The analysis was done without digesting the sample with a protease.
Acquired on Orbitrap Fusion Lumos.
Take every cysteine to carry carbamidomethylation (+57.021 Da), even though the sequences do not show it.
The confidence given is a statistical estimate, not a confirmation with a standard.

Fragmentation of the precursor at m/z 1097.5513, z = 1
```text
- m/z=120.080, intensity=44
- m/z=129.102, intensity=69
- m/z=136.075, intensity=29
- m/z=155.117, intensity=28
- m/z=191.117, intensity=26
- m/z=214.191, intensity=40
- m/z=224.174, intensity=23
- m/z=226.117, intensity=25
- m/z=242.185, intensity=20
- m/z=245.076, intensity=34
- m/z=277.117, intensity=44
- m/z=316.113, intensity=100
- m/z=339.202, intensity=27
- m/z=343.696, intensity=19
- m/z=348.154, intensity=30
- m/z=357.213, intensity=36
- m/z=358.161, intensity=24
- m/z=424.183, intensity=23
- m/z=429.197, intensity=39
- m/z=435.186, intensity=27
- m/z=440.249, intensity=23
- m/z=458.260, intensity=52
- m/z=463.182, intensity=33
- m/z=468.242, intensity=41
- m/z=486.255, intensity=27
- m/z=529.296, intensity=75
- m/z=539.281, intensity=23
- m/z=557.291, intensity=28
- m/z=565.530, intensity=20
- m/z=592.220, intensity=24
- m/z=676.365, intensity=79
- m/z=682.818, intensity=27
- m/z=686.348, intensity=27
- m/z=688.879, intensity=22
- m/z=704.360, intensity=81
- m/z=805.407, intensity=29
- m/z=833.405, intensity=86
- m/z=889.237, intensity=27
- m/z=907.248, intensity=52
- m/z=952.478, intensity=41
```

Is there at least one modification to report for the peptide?
No, there is none to report.

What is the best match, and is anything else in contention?
KLDEAFEFV (secure, 99%)

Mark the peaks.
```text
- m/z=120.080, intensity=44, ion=imm. F
- m/z=129.102, intensity=69, ion=?
- m/z=136.075, intensity=29, ion=?
- m/z=155.117, intensity=28, ion=?
- m/z=191.117, intensity=26, ion=?
- m/z=214.191, intensity=40, ion=a2
- m/z=224.174, intensity=23, ion=?
- m/z=226.117, intensity=25, ion=?
- m/z=242.185, intensity=20, ion=b2
- m/z=245.076, intensity=34, ion=?
- m/z=277.117, intensity=44, ion=?
- m/z=316.113, intensity=100, ion=internal-DEA
- m/z=339.202, intensity=27, ion=?
- m/z=343.696, intensity=19, ion=?
- m/z=348.154, intensity=30, ion=internal-EAF
- m/z=357.213, intensity=36, ion=b3
- m/z=358.161, intensity=24, ion=internal-LDE
- m/z=424.183, intensity=23, ion=internal-FEF
- m/z=429.197, intensity=39, ion=internal-LDEA
- m/z=435.186, intensity=27, ion=?
- m/z=440.249, intensity=23, ion=?
- m/z=458.260, intensity=52, ion=a4
- m/z=463.182, intensity=33, ion=internal-DEAF
- m/z=468.242, intensity=41, ion=b4-H2O
- m/z=486.255, intensity=27, ion=b4
- m/z=529.296, intensity=75, ion=a5
- m/z=539.281, intensity=23, ion=b5-H2O
- m/z=557.291, intensity=28, ion=b5
- m/z=565.530, intensity=20, ion=?
- m/z=592.220, intensity=24, ion=?
- m/z=676.365, intensity=79, ion=a6
- m/z=682.818, intensity=27, ion=?
- m/z=686.348, intensity=27, ion=b6-H2O
- m/z=688.879, intensity=22, ion=?
- m/z=704.360, intensity=81, ion=b6
- m/z=805.407, intensity=29, ion=a7
- m/z=833.405, intensity=86, ion=b7
- m/z=889.237, intensity=27, ion=?
- m/z=907.248, intensity=52, ion=?
- m/z=952.478, intensity=41, ion=?
```